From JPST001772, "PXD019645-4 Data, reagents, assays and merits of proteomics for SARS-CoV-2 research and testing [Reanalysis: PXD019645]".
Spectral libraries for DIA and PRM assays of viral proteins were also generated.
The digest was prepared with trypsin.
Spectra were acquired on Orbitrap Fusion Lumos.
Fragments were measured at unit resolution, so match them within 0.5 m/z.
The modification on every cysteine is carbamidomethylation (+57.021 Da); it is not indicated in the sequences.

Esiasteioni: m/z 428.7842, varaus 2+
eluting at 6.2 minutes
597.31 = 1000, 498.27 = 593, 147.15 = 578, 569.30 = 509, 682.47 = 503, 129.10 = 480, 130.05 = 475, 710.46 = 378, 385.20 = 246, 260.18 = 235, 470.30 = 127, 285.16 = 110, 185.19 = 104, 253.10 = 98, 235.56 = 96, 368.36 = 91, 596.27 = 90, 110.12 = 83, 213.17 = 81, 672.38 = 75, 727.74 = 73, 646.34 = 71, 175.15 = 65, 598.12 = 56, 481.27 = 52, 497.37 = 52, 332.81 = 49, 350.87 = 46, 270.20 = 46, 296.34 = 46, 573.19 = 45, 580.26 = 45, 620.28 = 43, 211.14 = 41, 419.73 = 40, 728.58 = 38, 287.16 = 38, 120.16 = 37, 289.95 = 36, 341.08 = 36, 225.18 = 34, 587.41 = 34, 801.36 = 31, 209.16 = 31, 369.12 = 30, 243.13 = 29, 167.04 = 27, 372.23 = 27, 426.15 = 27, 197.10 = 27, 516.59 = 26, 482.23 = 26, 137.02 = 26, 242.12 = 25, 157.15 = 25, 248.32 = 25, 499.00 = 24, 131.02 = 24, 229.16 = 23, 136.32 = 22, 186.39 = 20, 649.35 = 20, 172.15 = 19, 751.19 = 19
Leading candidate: LRDLVLK, probability 0.98
PTMs: none
Formula: C39H73N11O10
Theoretical neutral mass: 855.5542 Da
Mass error: -0.4 ppm
Intensity explained: 55%
Cleavages seen: 6 of 6
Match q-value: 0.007
Fragment matches: 129.10 = y_1-18, 147.15 = y_1, 243.13 = y_2-17, 253.10 = b_2-17, 260.18 = y_2, 270.20 = b_2, 285.16 = y_5-18(2+), 372.23 = y_6(2+), 385.20 = b_3, 470.30 = a_4, 481.27 = b_4-17, 498.27 = b_4, 580.26 = b_5-17, 587.41 = y_5, 597.31 = b_5, 598.12 = b_5 isotope, 710.46 = b_6